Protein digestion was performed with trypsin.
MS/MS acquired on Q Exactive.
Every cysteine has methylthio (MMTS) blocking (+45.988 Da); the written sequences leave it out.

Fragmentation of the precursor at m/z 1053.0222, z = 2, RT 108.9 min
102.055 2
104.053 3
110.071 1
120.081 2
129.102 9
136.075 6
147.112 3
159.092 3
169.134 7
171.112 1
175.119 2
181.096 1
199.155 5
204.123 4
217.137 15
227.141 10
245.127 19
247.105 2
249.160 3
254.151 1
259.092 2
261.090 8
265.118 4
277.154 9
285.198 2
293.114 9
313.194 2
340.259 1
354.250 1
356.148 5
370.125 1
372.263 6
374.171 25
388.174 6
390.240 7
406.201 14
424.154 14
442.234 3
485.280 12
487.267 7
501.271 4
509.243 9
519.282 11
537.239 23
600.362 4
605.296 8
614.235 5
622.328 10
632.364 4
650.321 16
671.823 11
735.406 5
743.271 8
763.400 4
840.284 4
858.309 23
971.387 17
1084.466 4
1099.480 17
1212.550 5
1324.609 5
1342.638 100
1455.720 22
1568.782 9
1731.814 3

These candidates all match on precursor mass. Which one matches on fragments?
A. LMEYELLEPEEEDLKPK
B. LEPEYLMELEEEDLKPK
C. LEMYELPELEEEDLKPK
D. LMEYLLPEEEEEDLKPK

Answer: D
The number of matched b and y ions is 7 for A, 3 for B, 6 for C and 12 for D.

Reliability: very strong
Marked peaks:
- y1+ +K, 147.112
- y3+ +KP, 372.263
- y5+ +DL, 600.362
- y11+, 1342.638
- y11++, 671.823
- y12+ +L, 1455.720
- y13+ +L, 1568.782
- b2+ +LM, 245.127
- b3+ +E, 374.171
- b4+ +Y, 537.239
- b5+ +L, 650.321
- b6+ +L, 763.400
- y1-H2O+, 129.102
- y2-NH3+, 227.141
- y3-H2O+, 354.250
- y11-H2O+, 1324.609
- a2+, 217.137
- a4+, 509.243
- a5+, 622.328
- a6+, 735.406
- int(YL-CO), 249.160
- int(EE), 259.092
- int(ME), 261.090
- int(EY-CO), 265.118
- int(YL), 277.154
- int(EY), 293.114
- int(YLL), 390.240
- int(MEY), 424.154
- int(EYLL), 519.282
- int(PEEEEE), 743.271
- immonium E, 102.055
- immonium M, 104.053
- immonium Y, 136.075